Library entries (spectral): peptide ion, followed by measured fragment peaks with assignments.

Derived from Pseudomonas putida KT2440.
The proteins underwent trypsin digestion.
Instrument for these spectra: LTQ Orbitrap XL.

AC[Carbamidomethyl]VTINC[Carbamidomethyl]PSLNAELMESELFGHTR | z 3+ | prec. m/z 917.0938
232.075 94 b2
240.133 23
275.080 7 internal-NC[Carbamidomethyl]
331.144 16 b3
365.123 15
414.180 54 b4-H2O
432.185 7 b4
470.244 25 y4
617.315 13 y5
946.470 18 y8
965.963 100 y17^2
1045.969 15 y18^2
1046.490 26
1055.529 14
1075.507 24 y9
1103.004 40 y19^2
1206.545 43 y10
1210.068 7 y21^2
1210.570 14 y21^2 iso1
1319.628 19 y11
1356.669 7
1448.672 16 y12
1519.730 7 y13
1633.755 16 y14
1930.953 7 y17
1931.917 15
Chance of being right: 99%

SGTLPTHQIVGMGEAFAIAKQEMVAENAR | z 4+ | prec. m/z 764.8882
228.098 30 b3-H2O
246.109 34 b3
454.255 31
489.244 9 y4
560.277 100 y5
659.347 39 y6
678.310 82
715.874 22 y13^2
789.410 58 y14^2
790.391 36 y7
822.413 20 b8
824.926 23 y15^2
900.462 36
900.783 18
917.955 57 y17^2
919.433 51 y8
935.495 36 b9
1011.992 66 y19^2
1034.567 18 b10
1047.493 65 y9
1048.479 9
1061.531 21 y20^2
1065.562 36
1091.583 19 b11
1175.580 22 y10
1246.625 53 y11
Chance of being right: 99%